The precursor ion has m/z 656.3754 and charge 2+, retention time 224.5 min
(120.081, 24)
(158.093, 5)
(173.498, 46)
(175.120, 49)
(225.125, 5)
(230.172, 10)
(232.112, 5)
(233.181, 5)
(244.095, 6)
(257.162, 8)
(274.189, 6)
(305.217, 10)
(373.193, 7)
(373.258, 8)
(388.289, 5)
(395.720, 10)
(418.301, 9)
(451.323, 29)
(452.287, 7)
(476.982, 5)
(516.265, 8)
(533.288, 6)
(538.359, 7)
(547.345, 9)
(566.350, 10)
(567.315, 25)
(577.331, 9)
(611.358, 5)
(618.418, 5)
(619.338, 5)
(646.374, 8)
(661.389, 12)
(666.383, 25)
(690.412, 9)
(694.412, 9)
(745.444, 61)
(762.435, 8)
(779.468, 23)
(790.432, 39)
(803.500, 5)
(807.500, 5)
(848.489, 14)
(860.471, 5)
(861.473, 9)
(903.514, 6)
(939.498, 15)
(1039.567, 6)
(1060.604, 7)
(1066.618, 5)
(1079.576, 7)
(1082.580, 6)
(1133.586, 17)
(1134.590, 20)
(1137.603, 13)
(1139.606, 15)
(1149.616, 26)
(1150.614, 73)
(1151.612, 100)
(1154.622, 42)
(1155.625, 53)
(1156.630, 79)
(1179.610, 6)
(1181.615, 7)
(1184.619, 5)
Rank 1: [TMTpro]-FDVLC[Carbamidomethyl]VVR, 99%
Mass error: +1.6 ppm; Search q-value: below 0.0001; Protein: DNA replication licensing factor MCM2 (Mcm2, P97310); Precursor neutral mass: 1310.736 Da
Ions assigned: y1 +R at 175.12, y2 +V at 274.19, y3 +V at 373.26, y4 +C[Carbamidomethyl] at 533.29, y5 +L at 646.37, y6 +V at 745.44, y7 +D at 860.47, b1 +[TMTpro]-F at 452.29, b2 +D at 567.32, b3 +V at 666.38, b4 +L at 779.47, b5 +C[Carbamidomethyl] at 939.50, y1-NH3 at 158.09, y2-NH3 at 257.16, y4-NH3 at 516.27, internal VLC[Carbamidomethyl] at 373.19, immonium F at 120.08, intact tag at 305.22

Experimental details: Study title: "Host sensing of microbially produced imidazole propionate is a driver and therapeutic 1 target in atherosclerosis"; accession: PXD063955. The sample analysed here came from Mus musculus. The peptides result from digestion with trypsin. Mass spectrometer Orbitrap Fusion, fragmentation HCD.